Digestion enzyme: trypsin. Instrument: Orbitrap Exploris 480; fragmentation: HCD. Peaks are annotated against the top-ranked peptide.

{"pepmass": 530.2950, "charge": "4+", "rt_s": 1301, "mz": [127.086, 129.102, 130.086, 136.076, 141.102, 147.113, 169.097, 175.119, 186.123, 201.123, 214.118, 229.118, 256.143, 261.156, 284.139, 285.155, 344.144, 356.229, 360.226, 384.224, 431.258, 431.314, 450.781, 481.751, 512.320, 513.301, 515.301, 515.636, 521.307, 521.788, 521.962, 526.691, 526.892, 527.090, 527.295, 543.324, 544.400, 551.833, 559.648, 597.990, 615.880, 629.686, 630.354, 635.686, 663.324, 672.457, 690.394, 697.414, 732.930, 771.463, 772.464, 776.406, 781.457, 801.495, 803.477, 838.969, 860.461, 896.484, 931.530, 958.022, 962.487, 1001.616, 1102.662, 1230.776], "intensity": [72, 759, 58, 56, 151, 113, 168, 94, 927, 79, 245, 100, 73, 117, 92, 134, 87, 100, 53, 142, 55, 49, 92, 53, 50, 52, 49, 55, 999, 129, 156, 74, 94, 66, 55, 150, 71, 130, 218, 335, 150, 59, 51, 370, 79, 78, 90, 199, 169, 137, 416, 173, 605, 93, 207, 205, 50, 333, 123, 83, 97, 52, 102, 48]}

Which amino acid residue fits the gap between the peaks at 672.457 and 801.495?
The interval measures 129.038 and matches glutamate (E), residue mass 129.043.

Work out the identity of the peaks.
imm(Y) 136.076; internal PA-28 141.102; internal PA 169.097; y1 175.119; a2 186.123; internal TV 201.123; b2 214.118; internal ID 229.118; internal IDD 344.144; y3 431.314; y7^2 450.781; y13^3 521.307; y9-17^2 543.324; y9^2 551.833; y14^3 559.648; y15^3 597.990; y10^2 615.880; y16^3 635.686; y5 672.457; y11^2 697.414; y12^2 732.930; y13^2 781.457; y6 801.495; y14^2 838.969; y15^2 896.484; y8 1001.616; y9 1102.662

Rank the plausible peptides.
NVIDDPAYKTTVEQLKKR (prob. 99%)

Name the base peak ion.
m/z 521.307 is y13^3: the last 13 residues (PAYKTTVEQLKKR), charge 3+.